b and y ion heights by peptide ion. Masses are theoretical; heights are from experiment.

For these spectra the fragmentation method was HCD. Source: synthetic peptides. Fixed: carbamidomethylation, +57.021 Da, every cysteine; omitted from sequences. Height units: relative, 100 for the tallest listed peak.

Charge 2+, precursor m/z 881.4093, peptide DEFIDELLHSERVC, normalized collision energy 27
179.048 100.0 y1
245.077 28.0 b2
392.145 46.0 b3
434.218 9.0 y3
505.229 17.0 b4
563.261 12.0 y4
571.785 9.0 y9^2
620.256 10.0 b5
629.298 12.0 y10^2
650.293 57.0 y5
685.840 21.0 y11^2
742.854 27.0 b12^2
749.299 21.0 b6
759.375 42.0 y12^2
787.352 78.0 y6
792.389 47.0 b13^2
823.896 22.0 y13^2
862.383 24.0 b7
900.436 42.0 y7
975.467 14.0 b8
1013.520 18.0 y8
1112.526 17.0 b9
1142.562 16.0 y9
1199.558 7.0 b10
1257.589 42.0 y10
1370.673 13.0 y11

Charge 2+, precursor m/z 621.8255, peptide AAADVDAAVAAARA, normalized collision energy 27
143.081 29.0 b2
214.119 14.0 b3
246.156 5.0 y2
317.193 10.0 y3
329.146 44.0 b4
388.230 20.0 y4
428.214 23.0 b5
459.267 47.0 y5
543.241 16.0 b6
558.336 42.0 y6
577.302 3.0 b13^2
614.278 13.0 b7
629.373 44.0 y7
685.315 10.0 b8
700.410 36.0 y8
784.384 6.0 b9
815.437 100.0 y9
855.421 3.0 b10
914.505 27.0 y10
1029.532 24.0 y11
1100.569 13.0 y12

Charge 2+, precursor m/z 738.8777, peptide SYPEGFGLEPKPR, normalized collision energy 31
175.119 2.0 y1
251.103 5.0 b2
272.172 5.0 y2
398.737 1.0 y7^2
472.272 1.0 y8^2
497.319 27.0 y4
500.782 7.0 y9^2
565.304 5.0 y10^2
613.830 100.0 y11^2
626.362 9.0 y5
695.362 3.0 y12^2
739.446 4.0 y6
796.468 23.0 y7
943.536 8.0 y8
1000.557 30.0 y9
1129.600 12.0 y10
1226.653 26.0 y11

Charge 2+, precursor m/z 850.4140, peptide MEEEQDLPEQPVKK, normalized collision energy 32
147.113 10.0 y1
261.090 42.0 b2
275.208 16.0 y2
374.276 2.0 y3
390.133 23.0 b3
413.245 2.0 y7^2
469.787 2.0 y8^2
471.329 51.0 y4
519.176 10.0 b4
599.388 7.0 y5
647.234 6.0 b5
720.372 5.0 y12^2
728.430 4.0 y6
762.261 12.0 b6
784.894 3.0 y13^2
825.483 100.0 y7
875.345 6.0 b7
938.567 29.0 y8
1053.594 24.0 y9
1181.652 11.0 y10
1310.695 7.0 y11
1439.738 8.0 y12

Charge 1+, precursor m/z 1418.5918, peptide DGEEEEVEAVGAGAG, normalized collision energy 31
302.098 30.0 b3
332.156 10.0 y5
431.141 44.0 b4
431.225 21.0 y6
560.183 64.0 b5
689.226 98.0 b6
788.294 100.0 b7
917.337 60.0 b8
988.374 80.0 b9
1087.443 19.0 b10

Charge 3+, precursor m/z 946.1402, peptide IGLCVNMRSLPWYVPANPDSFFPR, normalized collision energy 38
171.113 10.0 b2
175.119 16.0 y1
272.172 27.0 y2
284.197 7.0 b3
419.240 8.0 y3
433.214 5.0 y7^2
444.228 3.0 b4
516.260 3.0 b9^2
566.309 6.0 y4
572.802 3.0 b10^2
653.341 91.0 y5
768.367 6.0 y6
865.420 49.0 y7
944.480 8.0 b8
979.463 15.0 y8
986.500 3.0 b17^2
1031.512 21.0 b9
1050.500 15.0 y9
1144.597 28.0 b10
1147.553 100.0 y10
1241.649 2.0 b11
1246.621 11.0 y11
1409.685 6.0 y12
1427.729 6.0 b12
1590.792 2.0 b13
1692.817 2.0 y14

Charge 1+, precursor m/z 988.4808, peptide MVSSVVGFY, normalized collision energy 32
182.081 10.5 y1
231.116 100.0 b2
318.148 38.2 b3
329.150 26.3 y2
386.171 7.9 y3
405.180 48.7 b4
485.239 6.6 y4
504.249 30.3 b5
660.339 2.6 b7

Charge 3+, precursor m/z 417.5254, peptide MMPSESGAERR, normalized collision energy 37
166.114 11.0 y2^2
175.119 92.0 y1
263.088 7.0 b2
294.664 4.0 y5^2
331.220 17.0 y2
338.180 52.0 y6^2
402.702 13.0 y7^2
446.218 88.0 y8^2
494.744 100.0 y9^2
560.264 8.0 y10^2
588.321 7.0 y5
675.353 14.0 y6
804.396 6.0 y7
891.428 14.0 y8
1119.521 2.0 y10

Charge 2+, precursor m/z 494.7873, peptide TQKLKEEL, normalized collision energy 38
132.102 71.0 y1
230.114 94.0 b2
261.145 6.0 y2
358.208 17.0 b3
390.187 11.0 y3
471.293 30.0 b4
518.282 85.0 y4
599.388 8.0 b5
631.366 49.0 y5
728.430 14.0 b6
759.461 100.0 y6
857.473 8.0 b7

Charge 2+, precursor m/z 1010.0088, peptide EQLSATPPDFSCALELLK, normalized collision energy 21
147.113 2.1 y1
258.108 8.6 b2
260.197 2.1 y2
371.193 8.6 b3
373.281 3.2 y3
458.225 4.3 b4
502.324 2.1 y4
529.262 9.7 b5
630.309 55.9 b6
695.358 33.3 y12^2
727.362 1.1 b7
745.882 4.3 y13^2
881.458 6.5 y16^2
933.507 3.2 y8
1080.576 2.1 y9
1292.656 4.3 y11
1389.708 100.0 y12
1490.756 15.1 y13
1561.793 3.2 y14
1648.825 5.4 y15
1761.909 1.1 y16

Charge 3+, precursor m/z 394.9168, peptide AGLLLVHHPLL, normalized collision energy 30
129.066 58.9 b2
132.102 53.4 y1
242.150 39.7 b3
245.186 26.0 y2
342.239 68.5 y3
355.234 19.2 b4
358.216 19.2 y6^2
414.758 34.2 y7^2
421.256 12.3 b8^2
471.300 63.0 y8^2
479.298 58.9 y4
527.842 9.6 y9^2
556.353 53.4 y10^2
616.357 71.2 y5
704.445 12.3 b7
715.425 80.8 y6
828.509 100.0 y7
841.504 27.4 b8
941.593 27.4 y8

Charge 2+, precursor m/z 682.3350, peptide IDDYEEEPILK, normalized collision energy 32
147.113 37.0 y1
229.118 59.0 b2
260.197 26.0 y2
344.145 71.0 b3
373.281 4.0 y3
470.334 100.0 y4
507.209 2.0 b4
599.376 21.0 y5
636.251 4.0 b5
728.419 46.0 y6
857.461 67.0 y7
991.389 3.0 b8
1020.525 34.0 y8
1135.552 57.0 y9
1250.579 61.0 y10

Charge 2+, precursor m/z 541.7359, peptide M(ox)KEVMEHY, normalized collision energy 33
182.081 24.0 y1
276.138 31.0 b2
319.140 100.0 y2
382.669 5.0 b6^2
405.180 28.0 b3
448.183 25.0 y3
451.199 33.0 b7^2
468.218 17.0 y7^2
504.249 9.0 b4
579.223 44.0 y4
635.289 11.0 b5
678.292 57.0 y5
764.332 39.0 b6
807.334 87.0 y6
901.391 5.0 b7
935.429 19.0 y7